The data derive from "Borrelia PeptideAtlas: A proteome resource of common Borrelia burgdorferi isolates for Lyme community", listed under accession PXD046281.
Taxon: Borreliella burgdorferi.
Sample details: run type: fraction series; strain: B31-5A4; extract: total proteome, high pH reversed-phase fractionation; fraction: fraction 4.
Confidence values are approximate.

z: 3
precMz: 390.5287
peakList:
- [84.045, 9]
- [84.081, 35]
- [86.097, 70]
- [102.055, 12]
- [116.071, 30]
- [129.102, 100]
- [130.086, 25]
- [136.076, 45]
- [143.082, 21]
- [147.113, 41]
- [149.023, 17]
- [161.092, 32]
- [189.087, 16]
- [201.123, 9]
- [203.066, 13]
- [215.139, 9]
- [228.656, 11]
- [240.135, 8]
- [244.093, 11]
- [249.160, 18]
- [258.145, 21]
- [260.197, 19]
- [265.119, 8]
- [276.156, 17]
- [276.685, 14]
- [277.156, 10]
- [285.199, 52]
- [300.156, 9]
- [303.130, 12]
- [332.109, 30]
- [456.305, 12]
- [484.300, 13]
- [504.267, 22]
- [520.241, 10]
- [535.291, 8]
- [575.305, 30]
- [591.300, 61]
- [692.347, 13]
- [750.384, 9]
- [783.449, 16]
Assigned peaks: {"147.113": "y(1)", "260.197": "y(2)", "504.267": "y(4)", "591.300": "y(5)", "692.347": "y(6)", "129.102": "y(1)-18", "130.086": "y(1)-17", "332.109": "internal SN(+0.98)E", "84.045": "E-18 immonium", "84.081": "K-17 immonium", "86.097": "L/I immonium", "102.055": "E immonium", "136.076": "Y immonium"}
Top candidate: YNISTSN(+0.98)EIK
Certainty: 0.95
Could also be: none
Modified residues: deamidation on N7
Theoretical neutral mass: 1168.5612 Da
Error: +2.6 ppm
Measured neutral mass: 1168.564 Da